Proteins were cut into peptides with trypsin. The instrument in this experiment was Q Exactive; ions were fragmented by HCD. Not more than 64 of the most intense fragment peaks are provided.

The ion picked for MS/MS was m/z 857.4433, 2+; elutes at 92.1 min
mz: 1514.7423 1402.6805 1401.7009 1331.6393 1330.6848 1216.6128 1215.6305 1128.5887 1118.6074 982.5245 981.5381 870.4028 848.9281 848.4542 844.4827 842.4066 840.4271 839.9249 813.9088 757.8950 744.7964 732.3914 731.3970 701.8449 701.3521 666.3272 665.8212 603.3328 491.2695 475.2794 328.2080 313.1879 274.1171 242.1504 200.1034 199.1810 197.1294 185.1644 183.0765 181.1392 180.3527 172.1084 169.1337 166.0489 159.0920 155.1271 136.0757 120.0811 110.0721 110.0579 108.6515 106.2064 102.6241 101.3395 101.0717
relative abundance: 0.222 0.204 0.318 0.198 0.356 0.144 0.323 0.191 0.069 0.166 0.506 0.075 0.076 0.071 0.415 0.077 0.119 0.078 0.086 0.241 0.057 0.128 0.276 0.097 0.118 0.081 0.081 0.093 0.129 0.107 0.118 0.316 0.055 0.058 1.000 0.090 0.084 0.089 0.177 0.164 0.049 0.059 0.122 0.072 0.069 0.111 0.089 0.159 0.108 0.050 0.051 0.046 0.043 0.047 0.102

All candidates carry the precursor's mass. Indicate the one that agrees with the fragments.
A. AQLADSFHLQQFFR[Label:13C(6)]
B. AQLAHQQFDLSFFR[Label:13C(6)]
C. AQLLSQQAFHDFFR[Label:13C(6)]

AQLADSFHLQQFFR[Label:13C(6)], option A. Ion types: b and y; matched: 17 for A, 9 for B and 8 for C.

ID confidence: high, 99%
Ions assigned:
* 181.1392 = y1
* 328.2080 = y2
* 475.2794 = y3
* 603.3328 = y4
* 731.3970 = y5
* 844.4827 = y6
* 981.5381 = y7
* 491.2695 = y7^2
* 1128.5887 = y8
* 1215.6305 = y9
* 1330.6848 = y10
* 1401.7009 = y11
* 701.3521 = y11^2
* 757.8950 = y12^2
* 200.1034 = b2
* 313.1879 = b3
* 870.4028 = b8
* 183.0765 = b2-NH3
* 172.1084 = a2
* 848.4542 = prec-H2O^2
* 848.9281 = prec-NH3^2
* 242.1504 = internal QL
* 101.0717 = imm Q
* 110.0721 = imm H
* 120.0811 = imm F